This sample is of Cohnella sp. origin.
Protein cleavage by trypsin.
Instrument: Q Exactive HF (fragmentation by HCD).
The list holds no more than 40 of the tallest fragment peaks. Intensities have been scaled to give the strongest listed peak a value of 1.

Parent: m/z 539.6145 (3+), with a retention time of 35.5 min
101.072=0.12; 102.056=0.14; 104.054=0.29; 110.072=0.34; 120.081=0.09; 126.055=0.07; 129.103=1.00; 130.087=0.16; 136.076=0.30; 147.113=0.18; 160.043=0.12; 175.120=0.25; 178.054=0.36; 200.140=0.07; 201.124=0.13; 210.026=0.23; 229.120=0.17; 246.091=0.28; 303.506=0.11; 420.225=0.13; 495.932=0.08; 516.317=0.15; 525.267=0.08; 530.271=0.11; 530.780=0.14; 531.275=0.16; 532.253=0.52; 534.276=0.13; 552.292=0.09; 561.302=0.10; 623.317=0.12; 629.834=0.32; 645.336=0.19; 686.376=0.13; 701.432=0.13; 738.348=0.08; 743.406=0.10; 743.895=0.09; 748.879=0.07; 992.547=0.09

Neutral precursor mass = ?
The value is 1615.822 Da, the product of (m/z − 1.00728) and 3.

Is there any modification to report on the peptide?
No modifications to list.

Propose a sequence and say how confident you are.
MNIHEYQGKEVLR
ID confidence: very high

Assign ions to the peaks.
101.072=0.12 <imm(Q)>; 102.056=0.14 <imm(E)>; 104.054=0.29 <imm(M)>; 110.072=0.34 <imm(H)>; 120.081=0.09 <?>; 126.055=0.07 <?>; 129.103=1.00 <?>; 130.087=0.16 <?>; 136.076=0.30 <imm(Y)>; 147.113=0.18 <?>; 160.043=0.12 <?>; 175.120=0.25 <y1>; 178.054=0.36 <?>; 200.140=0.07 <?>; 201.124=0.13 <?>; 210.026=0.23 <?>; 229.120=0.17 <?>; 246.091=0.28 <b2>; 303.506=0.11 <?>; 420.225=0.13 <y10^3+>; 495.932=0.08 <y12^3+>; 516.317=0.15 <y4>; 525.267=0.08 <?>; 530.271=0.11 <?>; 530.780=0.14 <?>; 531.275=0.16 <?>; 532.253=0.52 <?>; 534.276=0.13 <?>; 552.292=0.09 <y9-H2O^2+>; 561.302=0.10 <y9^2+>; 623.317=0.12 <?>; 629.834=0.32 <y10^2+>; 645.336=0.19 <?>; 686.376=0.13 <y11^2+>; 701.432=0.13 <y6>; 738.348=0.08 <?>; 743.406=0.10 <y12^2+>; 743.895=0.09 <?>; 748.879=0.07 <?>; 992.547=0.09 <y8>